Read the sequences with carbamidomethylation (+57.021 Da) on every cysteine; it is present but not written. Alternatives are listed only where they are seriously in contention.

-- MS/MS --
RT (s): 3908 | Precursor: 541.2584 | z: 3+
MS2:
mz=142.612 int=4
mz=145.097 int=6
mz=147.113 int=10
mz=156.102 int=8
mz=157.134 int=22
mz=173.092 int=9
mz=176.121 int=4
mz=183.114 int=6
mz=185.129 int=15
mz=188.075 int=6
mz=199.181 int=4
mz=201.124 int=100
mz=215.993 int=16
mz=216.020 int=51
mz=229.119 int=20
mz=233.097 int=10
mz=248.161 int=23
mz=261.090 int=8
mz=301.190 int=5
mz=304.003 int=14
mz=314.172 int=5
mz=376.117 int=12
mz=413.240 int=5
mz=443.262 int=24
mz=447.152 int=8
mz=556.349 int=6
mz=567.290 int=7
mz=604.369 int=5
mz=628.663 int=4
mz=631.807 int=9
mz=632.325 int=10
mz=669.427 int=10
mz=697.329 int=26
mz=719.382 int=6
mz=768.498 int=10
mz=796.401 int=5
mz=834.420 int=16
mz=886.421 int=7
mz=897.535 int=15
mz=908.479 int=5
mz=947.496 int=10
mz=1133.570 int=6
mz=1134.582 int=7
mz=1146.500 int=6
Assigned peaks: 147.113: y(1); 248.161: y(2); 604.369: y(5); 834.420: y(7); 947.496: y(8); 1133.570: y(10); 567.290: y(10)²⁺; 631.807: y(11)²⁺; 697.329: y(12)²⁺; 229.119: b(2); 1146.500: b(10); 173.092: y(3)-H2O²⁺; 201.124: a(2); 233.097: int ME-CO; 261.090: int ME; 376.117: int MED; 447.152: int MEDA; 1134.582: y(10) M+1
Rank 1: DIMEDAIDDKLDTK (0.99)
Theoretical neutral mass: 1620.7553 Da
Cleavages seen: 9 of 13
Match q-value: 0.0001
Taxon: Danio rerio
Observed mass: 1620.753 Da
Residues whose order the peaks leave open: D1-I2, D5-A6, L11-D12
Probable co-eluting peptide: AIEVILPQAK (2+, m/z 541.34): 185.129: b(2); 314.172: b(3); 413.240: b(4); 443.262: y(4); 556.349: y(5); 669.427: y(6); 768.498: y(7); 897.535: y(8)

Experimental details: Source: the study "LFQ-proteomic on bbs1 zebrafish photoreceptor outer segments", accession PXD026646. Sample source (organism): Danio rerio. Study of the role of Bbs1/BBSome in zebrafish photoreceptor outer segment protein composition. Outer segments were mechanically isolated and sucrose-gradient enriched from adult (5 month) zygotic bbs1 mutants and wild-type sibling controls (4 pooled samples each) and analysed by label-free quantitative proteomics. Sample details: material: photoreceptor outer segments (retina); genotype: bbs1 knockout; time: adult, 5 months; extract: sucrose gradient enriched outer segments. The peptides result from digestion with trypsin. Peptides were fragmented with HCD and the spectra were recorded on Q Exactive HF.